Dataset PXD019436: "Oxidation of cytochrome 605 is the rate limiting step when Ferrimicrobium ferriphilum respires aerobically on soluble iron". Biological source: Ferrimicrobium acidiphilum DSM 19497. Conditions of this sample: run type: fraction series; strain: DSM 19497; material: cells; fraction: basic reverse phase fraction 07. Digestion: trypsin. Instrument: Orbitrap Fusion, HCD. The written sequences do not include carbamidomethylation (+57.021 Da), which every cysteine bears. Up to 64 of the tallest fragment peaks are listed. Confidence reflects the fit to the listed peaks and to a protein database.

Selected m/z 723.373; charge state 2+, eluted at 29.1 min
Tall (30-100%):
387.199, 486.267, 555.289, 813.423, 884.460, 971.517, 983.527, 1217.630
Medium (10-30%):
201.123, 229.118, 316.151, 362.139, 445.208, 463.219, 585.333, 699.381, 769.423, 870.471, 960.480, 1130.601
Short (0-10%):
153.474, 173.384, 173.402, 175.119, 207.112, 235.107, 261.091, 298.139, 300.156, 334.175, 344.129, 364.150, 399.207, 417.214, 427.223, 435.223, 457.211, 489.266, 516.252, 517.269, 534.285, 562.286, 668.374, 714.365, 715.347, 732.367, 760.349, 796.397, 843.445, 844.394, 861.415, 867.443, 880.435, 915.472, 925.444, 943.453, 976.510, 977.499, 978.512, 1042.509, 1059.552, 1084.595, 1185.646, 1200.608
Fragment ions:
884.460 y8
387.199 y3
1217.630 y11
983.527 y9
813.423 y7
486.267 y4
229.118 b2
201.123 a2
463.219 b4
1130.601 y10
699.381 y6
585.333 y5
960.480 b9
445.208 b4-H2O
316.151 b3
175.119 y1
844.394 b8-NH3
714.365 precursor-H2O 2+
943.453 b9-NH3
1059.552 b10
861.415 b8
298.139 b3-H2O
435.223 a4
334.175 int. SFV
562.286 b5
235.107 int. SF
796.397 y7-NH3
1200.608 y11-NH3
364.150 int. ESF
207.112 int. SF-CO
Possible sequences: {"VESFVANNVVPDR": "very strong"}
Elemental formula: C63H100N18O21
Calculated mass: 1444.7310 Da
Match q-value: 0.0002
Protein's organism: Ferrimicrobium acidiphilum
Neutral mass: 1444.731 Da
Order taken from the database: V1-E2, P11-D12